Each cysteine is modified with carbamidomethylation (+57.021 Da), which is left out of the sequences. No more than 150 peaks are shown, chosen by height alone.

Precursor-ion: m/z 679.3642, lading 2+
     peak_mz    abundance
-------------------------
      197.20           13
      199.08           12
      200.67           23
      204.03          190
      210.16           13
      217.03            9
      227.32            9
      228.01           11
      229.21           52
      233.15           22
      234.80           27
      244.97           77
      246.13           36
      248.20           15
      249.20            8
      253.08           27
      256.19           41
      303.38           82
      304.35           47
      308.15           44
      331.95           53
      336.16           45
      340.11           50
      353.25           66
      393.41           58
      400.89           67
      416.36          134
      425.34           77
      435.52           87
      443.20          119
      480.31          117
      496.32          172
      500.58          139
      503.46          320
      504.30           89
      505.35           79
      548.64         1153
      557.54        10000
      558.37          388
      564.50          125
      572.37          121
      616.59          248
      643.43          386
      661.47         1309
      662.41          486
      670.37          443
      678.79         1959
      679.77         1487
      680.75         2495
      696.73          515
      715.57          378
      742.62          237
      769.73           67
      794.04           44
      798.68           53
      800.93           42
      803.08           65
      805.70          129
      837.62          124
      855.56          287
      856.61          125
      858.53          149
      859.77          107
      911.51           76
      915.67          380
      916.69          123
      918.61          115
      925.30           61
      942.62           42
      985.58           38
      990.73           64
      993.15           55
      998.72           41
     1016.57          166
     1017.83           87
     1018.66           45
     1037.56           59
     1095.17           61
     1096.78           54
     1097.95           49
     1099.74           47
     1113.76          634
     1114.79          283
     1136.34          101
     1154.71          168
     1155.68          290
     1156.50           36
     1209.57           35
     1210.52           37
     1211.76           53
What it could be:
- DEPTGE[+14.0157]VLSLVGK	0.90
Mods: methylation on E6 | Precursor error: +0.1 ppm | Explained intensity: 53% | Bond coverage: 5 of 12 | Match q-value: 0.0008 | Protein match: U5 small nuclear ribonucleoprotein 200 kDa helicase (SNRNP200, O75643) | Organism: Homo sapiens | Measured neutral mass: 1356.714 Da
Annotation:
  557.54 y_11++
  548.64 y_11-H2O++
  1113.76 y_11
  670.37 parent-H2O++
  643.43 b_6
  915.67 y_9
  715.57 y_7
  503.46 y_5
  855.56 b_8
  1114.79 y_11 isotope
  616.59 y_6
  742.62 b_7
  856.61 b_8 isotope
  916.69 y_9 isotope
  504.30 y_5 isotope

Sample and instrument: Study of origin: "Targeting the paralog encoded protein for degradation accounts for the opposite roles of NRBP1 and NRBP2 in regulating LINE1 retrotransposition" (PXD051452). Material from Homo sapiens was analysed. enzyme=trypsin. Expect fragment mass errors of up to 0.5 m/z.